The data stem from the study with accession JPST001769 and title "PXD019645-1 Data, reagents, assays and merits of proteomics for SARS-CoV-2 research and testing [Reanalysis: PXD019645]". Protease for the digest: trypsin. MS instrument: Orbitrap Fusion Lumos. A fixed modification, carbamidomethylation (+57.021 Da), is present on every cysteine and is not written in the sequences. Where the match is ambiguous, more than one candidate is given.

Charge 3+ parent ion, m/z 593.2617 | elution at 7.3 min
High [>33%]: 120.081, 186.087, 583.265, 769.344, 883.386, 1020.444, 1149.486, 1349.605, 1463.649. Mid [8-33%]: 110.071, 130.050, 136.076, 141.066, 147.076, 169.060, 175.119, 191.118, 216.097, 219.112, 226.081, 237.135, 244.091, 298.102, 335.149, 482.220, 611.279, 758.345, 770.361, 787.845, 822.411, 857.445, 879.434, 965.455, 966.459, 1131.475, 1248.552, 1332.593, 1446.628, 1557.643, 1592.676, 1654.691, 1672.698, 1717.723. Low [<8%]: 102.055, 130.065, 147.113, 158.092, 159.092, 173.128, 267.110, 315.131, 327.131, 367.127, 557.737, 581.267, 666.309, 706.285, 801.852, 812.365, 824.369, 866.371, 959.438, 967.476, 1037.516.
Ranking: {"ANENTVEHNWTFCR": 0.99}
Elemental formula: C75H108N24O25S | Error: -0.3 ppm | Explained intensity: 67%
Assignments: 175.119: y1+, 335.149: y2+, 482.220: y3+, 583.265: y4+, 769.344: y5+, 883.386: y6+, 1020.444: y7+, 1149.486: y8+, 1248.552: y9+, 1349.605: y10+, 1463.649: y11+, 1592.676: y12+, 186.087: b2+, 315.131: b3+, 1131.475: y8-H2O+, 1446.628: y11-NH3+, 787.845: y12-H2O++, 169.060: b2-NH3+, 298.102: b3-NH3+, 611.279: b6-H2O+, 158.092: a2+, 216.097: internal NT, 226.081: internal NE-H2O, 244.091: internal NE, 267.110: internal EH, 102.055: E immonium, 110.071: H immonium, 120.081: F immonium, 159.092: W immonium